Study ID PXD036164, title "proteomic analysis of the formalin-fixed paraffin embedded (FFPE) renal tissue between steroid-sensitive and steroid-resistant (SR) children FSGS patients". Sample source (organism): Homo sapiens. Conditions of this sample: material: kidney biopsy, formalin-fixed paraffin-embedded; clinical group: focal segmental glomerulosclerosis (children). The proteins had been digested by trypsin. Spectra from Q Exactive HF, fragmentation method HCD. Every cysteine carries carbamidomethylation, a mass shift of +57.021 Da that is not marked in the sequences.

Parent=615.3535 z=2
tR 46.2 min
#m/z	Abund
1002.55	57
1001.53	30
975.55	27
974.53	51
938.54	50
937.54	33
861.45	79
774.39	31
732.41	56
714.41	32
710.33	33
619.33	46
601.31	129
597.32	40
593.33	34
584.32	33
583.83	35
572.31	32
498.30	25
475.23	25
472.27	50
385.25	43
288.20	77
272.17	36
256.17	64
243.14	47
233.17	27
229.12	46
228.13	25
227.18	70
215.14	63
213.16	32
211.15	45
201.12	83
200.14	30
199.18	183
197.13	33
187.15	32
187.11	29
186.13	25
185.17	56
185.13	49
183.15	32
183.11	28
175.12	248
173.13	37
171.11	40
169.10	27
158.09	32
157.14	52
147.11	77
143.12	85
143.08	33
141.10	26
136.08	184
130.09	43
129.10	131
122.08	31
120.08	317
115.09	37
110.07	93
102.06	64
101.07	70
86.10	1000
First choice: AALLELW[+15.9949]ELR, probability 75%
Peaks accounted for: 175.12 y1; 288.20 y2; 619.33 y4; 732.41 y5; 861.45 y6; 974.53 y7; 143.08 b2; 256.17 b3; 498.30 b5; 158.09 y1-NH3; 601.31 y4-H2O; 714.41 y5-H2O; 115.09 a2; 157.14 internal AL-CO; 185.13 internal AL; 199.18 internal LL-CO; 215.14 internal LE-CO; 227.18 internal LL; 243.14 internal LE; 86.10 Imm-L/I; 102.06 Imm-E